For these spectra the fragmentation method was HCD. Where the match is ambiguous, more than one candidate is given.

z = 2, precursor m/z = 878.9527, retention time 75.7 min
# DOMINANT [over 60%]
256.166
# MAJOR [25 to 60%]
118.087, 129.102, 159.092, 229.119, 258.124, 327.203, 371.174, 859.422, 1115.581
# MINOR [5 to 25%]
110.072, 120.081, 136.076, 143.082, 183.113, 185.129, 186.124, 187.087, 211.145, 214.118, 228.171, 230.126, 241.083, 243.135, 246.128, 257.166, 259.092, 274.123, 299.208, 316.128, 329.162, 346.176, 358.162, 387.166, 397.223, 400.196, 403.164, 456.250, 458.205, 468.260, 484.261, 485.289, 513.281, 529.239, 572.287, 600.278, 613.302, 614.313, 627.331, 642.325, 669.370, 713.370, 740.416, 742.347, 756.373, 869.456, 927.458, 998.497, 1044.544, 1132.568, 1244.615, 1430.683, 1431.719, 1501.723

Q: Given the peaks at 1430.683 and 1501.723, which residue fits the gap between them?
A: The residue mass of alanine (A) is 71.037, which matches the gap of 71.040.

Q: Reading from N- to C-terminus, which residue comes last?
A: Valine [V].

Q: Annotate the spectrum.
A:
| m/z | ion |
|---|---|
| 256.166 | b3 |
| 229.119 | y2-H2O |
| 327.203 | b4 |
| 371.174 | PLC(+57.02) internal |
| 859.422 | y7 |
| 258.124 | AW internal |
| 118.087 | y1 |
| 1115.581 | y10 |
| 159.092 | imm W |
| 211.145 | PL internal |
| 387.166 | AWE internal |
| 1044.544 | y9 |
| 1244.615 | y11 |
| 613.302 | PLC(+57.02)IE internal |
| 484.261 | PLC(+57.02)I internal |
| 513.281 | b5 |
| 1430.683 | y12 |
| 485.289 | a5 |
| 299.208 | a4 |
| 742.347 | PLC(+57.02)IEE internal |
| 642.325 | b6 |
| 143.082 | b2 |
| 316.128 | WE internal |
| 274.123 | LC(+57.02) internal |
| 185.129 | AI internal |
| 259.092 | EE internal |
| 186.124 | GK internal |
| 246.128 | LC(+57.02)-CO internal |
| 358.162 | y3-H2O |
| 241.083 | EE-H2O internal |
| 458.205 | AWEA internal |
| 713.370 | b7 |
| 243.135 | IE internal |
| 228.171 | a3 |
| 403.164 | C(+57.02)IE internal |
| 1501.723 | y13 |

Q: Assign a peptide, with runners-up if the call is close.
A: AAIAWEAGKPLC(+57.02)IEEV
ID confidence: very high, 99%

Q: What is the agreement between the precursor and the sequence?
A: Calculated m/z: 878.9506; error: +2.4 ppm.

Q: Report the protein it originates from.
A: All-trans-retinol dehydrogenase [NAD(+)] ADH4 (ADH4, P08319), residues 12 to 27.

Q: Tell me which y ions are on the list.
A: y1, y7, y9, y10, y11, y12 and y13.